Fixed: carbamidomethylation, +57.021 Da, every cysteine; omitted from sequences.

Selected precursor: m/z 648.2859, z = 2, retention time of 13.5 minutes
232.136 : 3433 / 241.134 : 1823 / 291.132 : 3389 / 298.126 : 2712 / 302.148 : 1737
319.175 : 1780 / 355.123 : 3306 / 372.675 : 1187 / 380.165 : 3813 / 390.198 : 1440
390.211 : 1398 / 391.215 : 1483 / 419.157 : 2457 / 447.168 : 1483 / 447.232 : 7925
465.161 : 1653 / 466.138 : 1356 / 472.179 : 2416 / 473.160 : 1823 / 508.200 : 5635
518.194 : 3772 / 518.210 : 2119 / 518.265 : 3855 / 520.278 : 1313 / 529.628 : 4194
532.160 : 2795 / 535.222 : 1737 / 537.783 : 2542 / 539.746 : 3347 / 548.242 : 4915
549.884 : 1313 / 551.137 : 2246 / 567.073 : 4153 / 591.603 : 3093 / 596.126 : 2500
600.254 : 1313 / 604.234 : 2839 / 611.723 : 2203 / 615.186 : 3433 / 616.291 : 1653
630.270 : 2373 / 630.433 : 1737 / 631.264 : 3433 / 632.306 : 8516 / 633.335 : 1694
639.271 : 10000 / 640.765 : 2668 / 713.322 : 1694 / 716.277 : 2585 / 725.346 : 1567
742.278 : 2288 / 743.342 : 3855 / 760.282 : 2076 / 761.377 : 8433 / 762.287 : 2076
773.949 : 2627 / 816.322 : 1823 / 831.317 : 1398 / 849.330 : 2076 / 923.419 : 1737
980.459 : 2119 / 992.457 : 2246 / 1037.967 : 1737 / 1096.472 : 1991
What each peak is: 319.175 is y3, 390.211 is y4, 447.232 is y5, 518.265 is y6, 632.306 is y7, 923.419 is y9, 980.459 is y10, 548.242 is y11^2+, 849.330 is b8, 302.148 is y3-NH3, 743.342 is y8-NH3, 355.123 is b4-H2O, 518.194 is b5-H2O, 760.282 is b7-H2O, 831.317 is b8-H2O, 639.271 is p-H2O^2+
Ranking:
1) EADGYQNAGASGR: 99%
Mods: none
Formula: C51H78N18O22
Monoisotopic mass: 1294.5538 Da
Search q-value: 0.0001
Species: Caulobacter vibrioides
Order not fixed by the main ion series: E1-A2, Y5-Q6, S11-R13

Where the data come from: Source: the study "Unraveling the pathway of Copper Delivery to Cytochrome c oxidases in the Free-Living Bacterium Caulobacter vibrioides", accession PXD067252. Organism: Caulobacter vibrioides NA1000. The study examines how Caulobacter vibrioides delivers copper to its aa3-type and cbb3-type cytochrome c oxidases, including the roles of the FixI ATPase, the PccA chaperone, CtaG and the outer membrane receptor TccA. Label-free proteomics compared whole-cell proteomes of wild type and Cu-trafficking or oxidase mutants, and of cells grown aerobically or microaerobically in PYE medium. Conditions of this sample: strain: NA1000; material: whole cells. The protein sample was treated with trypsin for digestion. Run on timsTOF Pro.